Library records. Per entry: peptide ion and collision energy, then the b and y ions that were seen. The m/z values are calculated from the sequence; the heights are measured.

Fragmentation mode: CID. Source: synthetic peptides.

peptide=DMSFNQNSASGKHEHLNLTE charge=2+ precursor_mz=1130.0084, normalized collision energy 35
476.235 [2%] "y4", 589.319 [4%] "y5", 595.218 [2%] "b5"
702.802 [2%] "b13++", 723.277 [3%] "b6", 726.378 [18%] "y6"
767.323 [2%] "b14++", 832.903 [2%] "y15++", 835.852 [9%] "b15++"
837.320 [7%] "b7", 855.421 [9%] "y7", 889.924 [13%] "y16++"
892.394 [24%] "b16++", 924.352 [7%] "b8", 949.416 [37%] "b17++"
963.459 [11%] "y17++", 992.480 [34%] "y8", 995.389 [5%] "b9"
1005.958 [64%] "b18++", 1006.975 [28%] "y18++", 1056.482 [59%] "b19++"
1072.495 [100%] "y19++", 1082.421 [4%] "b10", 1120.575 [15%] "y9"
1177.596 [14%] "y10", 1264.628 [21%] "y11", 1267.537 [4%] "b12"
1335.665 [12%] "y12", 1404.596 [4%] "b13", 1422.697 [15%] "y13"
1533.639 [19%] "b14", 1536.740 [14%] "y14", 1664.799 [2%] "y15"
1670.698 [11%] "b15", 1778.842 [3%] "y16", 1783.782 [8%] "b16"

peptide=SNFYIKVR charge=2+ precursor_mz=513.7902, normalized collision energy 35
175.119 [10%] "y1", 202.082 [40%] "b2", 274.187 [25%] "y2"
339.719 [5%] "y5++", 349.151 [38%] "b3", 402.282 [48%] "y3"
413.253 [100%] "y6++", 470.274 [18%] "y7++", 625.298 [8%] "b5"
678.430 [98%] "y5", 753.393 [2%] "b6", 825.498 [43%] "y6"
852.461 [10%] "b7"

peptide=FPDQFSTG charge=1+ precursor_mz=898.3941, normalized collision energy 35
360.155 [10%] "b3", 411.187 [2%] "y4", 488.214 [51%] "b4"
539.246 [9%] "y5", 635.282 [100%] "b5", 654.273 [2%] "y6"
722.314 [29%] "b6", 751.326 [22%] "y7", 823.362 [29%] "b7"

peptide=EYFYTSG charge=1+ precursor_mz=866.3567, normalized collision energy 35
264.119 [1%] "y3", 293.113 [5%] "b2", 427.182 [23%] "y4"
440.182 [28%] "b3", 574.251 [31%] "y5", 603.245 [44%] "b4"
704.293 [100%] "b5", 737.314 [22%] "y6", 791.325 [99%] "b6"